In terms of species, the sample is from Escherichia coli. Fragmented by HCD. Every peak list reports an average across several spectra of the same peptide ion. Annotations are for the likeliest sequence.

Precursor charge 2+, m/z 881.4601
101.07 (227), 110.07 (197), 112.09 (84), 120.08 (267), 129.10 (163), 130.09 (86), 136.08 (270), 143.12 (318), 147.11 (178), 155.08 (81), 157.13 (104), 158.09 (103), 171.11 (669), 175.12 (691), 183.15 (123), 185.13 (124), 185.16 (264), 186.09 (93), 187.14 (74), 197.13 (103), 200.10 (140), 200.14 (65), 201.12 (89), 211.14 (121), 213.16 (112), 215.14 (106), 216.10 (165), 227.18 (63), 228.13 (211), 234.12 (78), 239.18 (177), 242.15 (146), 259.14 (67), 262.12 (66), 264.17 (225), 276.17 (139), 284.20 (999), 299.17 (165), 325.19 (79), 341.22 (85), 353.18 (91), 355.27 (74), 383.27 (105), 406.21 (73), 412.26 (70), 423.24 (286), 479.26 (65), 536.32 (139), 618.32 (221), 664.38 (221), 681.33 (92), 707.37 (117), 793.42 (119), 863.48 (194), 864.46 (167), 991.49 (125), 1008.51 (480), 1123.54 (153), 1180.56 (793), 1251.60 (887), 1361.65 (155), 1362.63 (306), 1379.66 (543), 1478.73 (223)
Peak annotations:
175.12 y1
276.17 y2
423.24 y3
536.32 y4
664.38 y5
793.42 y6
1008.51 y8
1123.54 y9
1180.56 y10
1251.60 y11
1379.66 y12
1478.73 y13
171.11 b2
284.20 b3
383.27 b4
158.09 y1-NH3
259.14 y2-NH3
406.21 y3-NH3
991.49 y8-NH3
1361.65 y12-H2O
1362.63 y12-NH3
681.33 y12-H2O²⁺
864.46 b9-H2O
143.12 a2
355.27 a4
185.16 internal-LV-CO
200.10 internal-QA
200.14 internal-VQ-CO
213.16 internal-LV
216.10 internal-QS
227.18 internal-LL
228.13 internal-VQ
242.15 internal-QI
299.17 internal-VQA
341.22 internal-LVQ
412.26 internal-LVQA
101.07 imm Q
112.09 imm R-NH3
120.08 imm F
Call: GLLVQAGDQSEQIFTR
Probability: 0.99
Modified residues: none; Chemical formula: C76H124N22O26; Calculated mass: 1760.9057 Da; Backbone bonds with an ion: 13 of 15; Source protein: Uncharacterized protein YjcZ (yjcZ, P39267)